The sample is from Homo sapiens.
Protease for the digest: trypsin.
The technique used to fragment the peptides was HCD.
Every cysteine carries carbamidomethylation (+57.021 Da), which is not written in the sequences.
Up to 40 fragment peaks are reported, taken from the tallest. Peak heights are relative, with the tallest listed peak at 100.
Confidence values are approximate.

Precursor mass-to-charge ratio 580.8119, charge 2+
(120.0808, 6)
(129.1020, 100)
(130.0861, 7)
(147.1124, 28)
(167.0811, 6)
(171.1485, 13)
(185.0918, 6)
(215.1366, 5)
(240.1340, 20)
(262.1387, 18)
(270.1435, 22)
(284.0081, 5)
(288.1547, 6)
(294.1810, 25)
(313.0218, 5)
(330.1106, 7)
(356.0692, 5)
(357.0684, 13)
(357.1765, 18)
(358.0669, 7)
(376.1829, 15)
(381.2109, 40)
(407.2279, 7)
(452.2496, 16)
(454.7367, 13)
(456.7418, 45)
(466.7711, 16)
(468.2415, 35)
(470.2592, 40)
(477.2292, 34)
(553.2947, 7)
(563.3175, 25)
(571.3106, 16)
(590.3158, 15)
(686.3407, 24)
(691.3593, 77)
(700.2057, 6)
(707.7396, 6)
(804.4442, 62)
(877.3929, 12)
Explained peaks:
147.1124,y1
262.1387,y2
376.1829,y3
477.2292,y4
590.3158,y5
691.3593,y6
804.4442,y7
466.7711,y8(2+)
129.1020,y1-18
130.0861,y1-17
Sequence: [+43.0058]-ANKITITNDK (fairly confident)
PTMs: carbamylation on the N-terminus; Elemental formula: C48H85N15O18; Monoisotopic mass: 1159.6197 Da; Bonds covered: 8 of 9; Order not fixed by the main ion series: A1-N2